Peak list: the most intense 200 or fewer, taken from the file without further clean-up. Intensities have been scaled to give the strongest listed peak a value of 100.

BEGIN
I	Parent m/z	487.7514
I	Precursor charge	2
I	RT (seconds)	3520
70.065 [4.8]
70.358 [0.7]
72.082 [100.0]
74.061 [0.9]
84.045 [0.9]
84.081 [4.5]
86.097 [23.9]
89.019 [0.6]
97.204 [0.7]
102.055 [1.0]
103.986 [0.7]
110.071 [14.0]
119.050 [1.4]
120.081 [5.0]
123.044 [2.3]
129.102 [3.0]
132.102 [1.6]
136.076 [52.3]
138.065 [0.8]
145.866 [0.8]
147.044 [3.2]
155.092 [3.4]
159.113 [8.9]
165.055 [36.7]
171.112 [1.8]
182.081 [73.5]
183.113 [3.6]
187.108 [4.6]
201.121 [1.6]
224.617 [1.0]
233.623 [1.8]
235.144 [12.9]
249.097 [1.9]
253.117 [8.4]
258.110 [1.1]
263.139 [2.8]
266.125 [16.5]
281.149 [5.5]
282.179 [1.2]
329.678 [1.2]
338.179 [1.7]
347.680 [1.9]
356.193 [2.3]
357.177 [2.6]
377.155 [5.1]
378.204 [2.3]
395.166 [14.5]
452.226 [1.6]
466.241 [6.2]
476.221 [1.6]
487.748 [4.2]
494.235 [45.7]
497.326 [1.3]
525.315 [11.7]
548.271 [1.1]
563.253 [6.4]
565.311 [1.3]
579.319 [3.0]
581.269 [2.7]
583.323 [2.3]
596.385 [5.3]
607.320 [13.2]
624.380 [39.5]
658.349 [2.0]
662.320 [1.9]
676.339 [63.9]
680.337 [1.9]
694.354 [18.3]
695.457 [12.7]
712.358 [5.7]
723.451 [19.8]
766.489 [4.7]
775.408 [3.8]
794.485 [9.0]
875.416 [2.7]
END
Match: HQEVISVY [high]
Calculated monoisotopic mass: 973.4869 Da; Intensity explained: 67%; Cleavages seen: 6 of 7; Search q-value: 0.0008; Protein: Ankycorbin (RAI14, Q9P0K7); Location: 939-946; Taxon: Homo sapiens; Observed mass: 973.488 Da; Residues whose order the peaks leave open: H1-Q2
Fragment ions: 72.082 (Imm-V), 84.045 (Imm-E-18), 86.097 (Imm-L/I), 102.055 (Imm-E), 110.071 (Imm-H), 136.076 (Imm-Y), 159.113 (SV-28 internal), 182.081 (y1), 183.113 (IS-18 internal), 187.108 (SV internal), 201.121 (IS internal), 249.097 (b2-17), 258.110 (QE internal), 263.139 (y2-18), 266.125 (b2), 281.149 (y2), 347.680 (b6^2), 357.177 (QEV internal), 377.155 (b3-18), 395.166 (b3), 466.241 (a4), 476.221 (b4-18), 487.748 (precursor^2), 494.235 (b4), 607.320 (b5), 676.339 (b6-18), 694.354 (b6), 775.408 (b7-18)

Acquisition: Source species: Homo sapiens. The sample: extract: MHC class I immunoprecipitated peptides. Digestion: none; peptides measured without protease treatment. Tandem mass spectra were obtained on orbitrap.